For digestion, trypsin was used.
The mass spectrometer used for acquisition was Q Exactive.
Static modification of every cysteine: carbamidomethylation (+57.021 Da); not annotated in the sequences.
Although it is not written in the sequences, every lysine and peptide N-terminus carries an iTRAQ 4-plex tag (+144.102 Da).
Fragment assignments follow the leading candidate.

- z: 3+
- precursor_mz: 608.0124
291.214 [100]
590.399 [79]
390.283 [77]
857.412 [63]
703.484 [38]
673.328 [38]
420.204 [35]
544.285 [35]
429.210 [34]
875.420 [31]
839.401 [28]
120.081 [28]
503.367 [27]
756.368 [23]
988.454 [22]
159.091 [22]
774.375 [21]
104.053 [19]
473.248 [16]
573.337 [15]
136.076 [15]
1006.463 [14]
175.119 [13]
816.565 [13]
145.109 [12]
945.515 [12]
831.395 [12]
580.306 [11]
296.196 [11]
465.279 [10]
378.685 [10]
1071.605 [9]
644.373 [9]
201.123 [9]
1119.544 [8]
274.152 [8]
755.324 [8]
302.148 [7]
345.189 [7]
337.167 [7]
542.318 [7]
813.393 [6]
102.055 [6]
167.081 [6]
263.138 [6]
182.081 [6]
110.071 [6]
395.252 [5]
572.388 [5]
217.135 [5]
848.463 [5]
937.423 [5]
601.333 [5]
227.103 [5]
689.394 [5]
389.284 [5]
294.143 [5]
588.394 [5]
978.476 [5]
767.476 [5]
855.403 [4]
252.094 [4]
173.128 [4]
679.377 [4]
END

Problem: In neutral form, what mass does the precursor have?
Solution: 1821.015 Da, where the mass equals 3 times (m/z − 1.00728).

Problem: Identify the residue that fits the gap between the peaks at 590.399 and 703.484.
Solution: The step is 113.085; leucine or isoleucine (L/I) has residue mass 113.084 and matches it.

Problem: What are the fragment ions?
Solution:
- 291.214: y1 +K
- 390.283: y2 +V
- 503.367: y3 +L
- 590.399: y4 +S
- 703.484: y5 +L
- 816.565: y6 +L
- 345.189: b2 +AE
- 473.248: b3 +Q
- 544.285: b4 +A
- 673.328: b5 +E
- 774.375: b6 +T
- 875.420: b7 +T
- 1006.463: b8 +M
- 1119.544: b9 +L
- 572.388: y4-H2O
- 756.368: b6-H2O
- 857.412: b7-H2O
- 988.454: b8-H2O
- 173.128: LS-CO internal
- 201.123: LS internal
- 102.055: imm. E
- 104.053: imm. M
- 145.109: tag ion

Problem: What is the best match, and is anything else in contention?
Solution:
1. AEQAETTMLLSLVK | 99%

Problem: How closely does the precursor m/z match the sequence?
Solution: Using the theoretical m/z of 608.0127, one obtains an error of -0.4 ppm.

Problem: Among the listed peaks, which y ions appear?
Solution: y1, y2, y3, y4, y5 and y6.